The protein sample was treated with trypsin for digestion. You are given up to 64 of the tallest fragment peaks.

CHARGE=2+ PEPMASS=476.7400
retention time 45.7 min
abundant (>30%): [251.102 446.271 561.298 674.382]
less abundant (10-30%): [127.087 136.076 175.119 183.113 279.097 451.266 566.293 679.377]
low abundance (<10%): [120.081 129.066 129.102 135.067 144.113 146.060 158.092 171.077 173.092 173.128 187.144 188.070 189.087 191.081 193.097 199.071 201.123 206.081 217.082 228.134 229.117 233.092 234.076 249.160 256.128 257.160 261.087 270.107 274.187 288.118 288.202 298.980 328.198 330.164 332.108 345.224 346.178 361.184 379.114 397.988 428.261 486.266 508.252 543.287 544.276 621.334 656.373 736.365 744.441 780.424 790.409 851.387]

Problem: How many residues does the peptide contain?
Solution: It contains 8 residues.

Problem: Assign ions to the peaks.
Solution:
175.12 y1
274.19 y2
345.22 y3
446.27 y4
561.30 y5
674.38 y6
279.10 b2
158.09 y1-NH3
257.16 y2-NH3
328.20 y3-NH3
428.26 y4-H2O
543.29 y5-H2O
544.28 y5-NH3
656.37 y6-H2O
261.09 b2-H2O
251.10 a2
173.09 internal-TA
189.09 internal-DT-CO
199.07 internal-DT-H2O
201.12 internal-ID-CO
217.08 internal-DT
229.12 internal-ID
270.11 internal-DTA-H2O
288.12 internal-DTA
330.16 internal-IDT
136.08 Y immonium

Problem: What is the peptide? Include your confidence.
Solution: DYIDTAVR
Posterior probability: 99%
Close rivals: nothing close